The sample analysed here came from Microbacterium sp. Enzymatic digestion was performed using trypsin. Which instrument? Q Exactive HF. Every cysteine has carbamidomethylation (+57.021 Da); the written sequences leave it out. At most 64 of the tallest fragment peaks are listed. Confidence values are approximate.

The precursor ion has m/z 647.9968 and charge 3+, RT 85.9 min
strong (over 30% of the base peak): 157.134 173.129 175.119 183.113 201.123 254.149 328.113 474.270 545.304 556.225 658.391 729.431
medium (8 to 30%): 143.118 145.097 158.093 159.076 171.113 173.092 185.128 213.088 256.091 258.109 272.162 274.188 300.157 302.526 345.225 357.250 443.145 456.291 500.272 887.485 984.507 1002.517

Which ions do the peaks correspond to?
AV-CO internal (143.12), TA-CO internal (145.10), AI-CO internal (157.13), y1-NH3 (158.09), GT internal (159.08), AV internal (171.11), TA internal (173.09), a2 (173.13), y1 (175.12), b2-H2O (183.11), AI internal (185.13), b2 (201.12), DP internal (213.09), b3-H2O (254.15), b3 (272.16), y2 (274.19), AID internal (300.16), DPD internal (328.11), y3 (345.23), y4 (474.27), b5 (500.27), y5 (545.30), PDDLD internal (556.23), y6 (658.39), y7 (729.43), y9 (887.49), y10-H2O (984.51), y10 (1002.52)

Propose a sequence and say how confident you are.
VTAIDPDDLDGTAIAEAVR, secure

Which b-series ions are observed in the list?
b2, b3 and b5.